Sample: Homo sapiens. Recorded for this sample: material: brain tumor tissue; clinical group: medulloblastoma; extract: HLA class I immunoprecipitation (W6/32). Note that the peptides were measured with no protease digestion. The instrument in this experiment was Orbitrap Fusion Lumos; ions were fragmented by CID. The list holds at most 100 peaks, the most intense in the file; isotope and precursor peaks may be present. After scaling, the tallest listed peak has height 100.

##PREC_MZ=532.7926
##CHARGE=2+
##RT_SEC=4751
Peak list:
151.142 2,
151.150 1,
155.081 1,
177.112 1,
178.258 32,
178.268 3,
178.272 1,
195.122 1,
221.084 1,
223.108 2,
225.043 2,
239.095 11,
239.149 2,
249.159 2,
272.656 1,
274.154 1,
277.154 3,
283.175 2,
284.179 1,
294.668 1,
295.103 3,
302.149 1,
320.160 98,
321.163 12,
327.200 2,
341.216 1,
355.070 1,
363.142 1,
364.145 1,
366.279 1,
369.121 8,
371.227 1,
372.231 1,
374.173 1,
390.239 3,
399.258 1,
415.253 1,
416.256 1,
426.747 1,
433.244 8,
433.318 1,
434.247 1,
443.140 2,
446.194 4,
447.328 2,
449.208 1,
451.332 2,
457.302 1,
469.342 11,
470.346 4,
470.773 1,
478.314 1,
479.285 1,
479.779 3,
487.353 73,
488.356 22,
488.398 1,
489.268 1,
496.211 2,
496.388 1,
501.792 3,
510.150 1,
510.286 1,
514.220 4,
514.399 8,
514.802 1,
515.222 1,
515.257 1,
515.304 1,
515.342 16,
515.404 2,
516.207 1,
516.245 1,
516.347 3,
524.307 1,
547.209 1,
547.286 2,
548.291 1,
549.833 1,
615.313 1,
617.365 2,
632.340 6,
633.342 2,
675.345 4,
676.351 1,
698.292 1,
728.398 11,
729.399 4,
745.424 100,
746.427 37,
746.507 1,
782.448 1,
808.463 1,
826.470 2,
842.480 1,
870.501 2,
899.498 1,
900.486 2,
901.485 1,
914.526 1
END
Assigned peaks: 155.08 [PG internal], 223.11 [y2], 249.16 [a2], 277.15 [b2], 302.15 [y3-H2O], 320.16 [y3], 321.16 [y3 isotope], 372.23 [b3-H2O], 390.24 [b3], 433.24 [y4], 434.25 [y4 isotope], 547.29 [y5], 548.29 [y5 isotope], 615.31 [b5-NH3], 632.34 [b5], 633.34 [b5 isotope], 675.35 [y6], 676.35 [y6 isotope], 728.40 [b6-NH3], 729.40 [b6-NH3 isotope], 745.42 [b6], 746.43 [b6 isotope], 842.48 [b7], 899.50 [b8]
Assignment: YIIQNIPGF (confident)
Modifications: none; Calculated monoisotopic mass: 1063.5702 Da; Precursor mass error: +0.4 ppm; Source protein: Testis-specific Y-encoded-like protein 1 (TSPYL1, Q9H0U9); Taxon: Homo sapiens; Neutral mass: 1063.571 Da; Stretches of unproven order: Y1-I2